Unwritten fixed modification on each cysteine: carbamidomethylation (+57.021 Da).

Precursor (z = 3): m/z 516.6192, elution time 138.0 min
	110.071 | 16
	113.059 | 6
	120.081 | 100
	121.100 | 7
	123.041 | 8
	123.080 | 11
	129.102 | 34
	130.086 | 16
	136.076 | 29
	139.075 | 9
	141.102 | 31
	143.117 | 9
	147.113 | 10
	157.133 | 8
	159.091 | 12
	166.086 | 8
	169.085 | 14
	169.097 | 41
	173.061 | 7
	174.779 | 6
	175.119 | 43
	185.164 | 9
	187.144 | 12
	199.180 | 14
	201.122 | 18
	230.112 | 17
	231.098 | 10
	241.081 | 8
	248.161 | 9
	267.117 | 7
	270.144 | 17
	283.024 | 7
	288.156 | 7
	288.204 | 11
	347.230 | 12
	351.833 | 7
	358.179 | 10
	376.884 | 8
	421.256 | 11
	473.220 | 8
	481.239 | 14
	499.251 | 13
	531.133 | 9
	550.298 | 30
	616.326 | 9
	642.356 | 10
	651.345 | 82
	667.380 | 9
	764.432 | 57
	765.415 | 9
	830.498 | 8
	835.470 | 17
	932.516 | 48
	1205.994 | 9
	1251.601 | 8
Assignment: TQSSLVPALTEFVR (prob. 99%)
Formula: C69H114N18O22
Mass error: +0.2 ppm
Explained intensity: 57%
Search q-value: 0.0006
Protein match: Protein CutA (Cuta, Q9CQ89)
Residues: 123-136
Organism: Mus musculus
Observed mass: 1546.836 Da
Order taken from the database: T1-Q2, S3-V6, F12-V13
Peak labels:
120.081  imm. F
651.345  y_5
764.432  y_6
932.516  y_8
175.119  y_1
169.097  int. PA
141.102  int. PA-CO
550.298  y_4
201.122  int. SL
230.112  b_2
835.470  y_7
270.144  int. SSL-H2O
499.251  b_5-H2O
421.256  y_3
231.098  int. TE
616.326  b_6
288.156  int. SSL

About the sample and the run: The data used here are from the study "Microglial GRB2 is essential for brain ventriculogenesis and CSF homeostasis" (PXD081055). The sample analysed here came from Mus musculus. Peptides were generated by digestion with trypsin. For these measurements the instrument was Q Exactive Plus and fragmentation was done by HCD.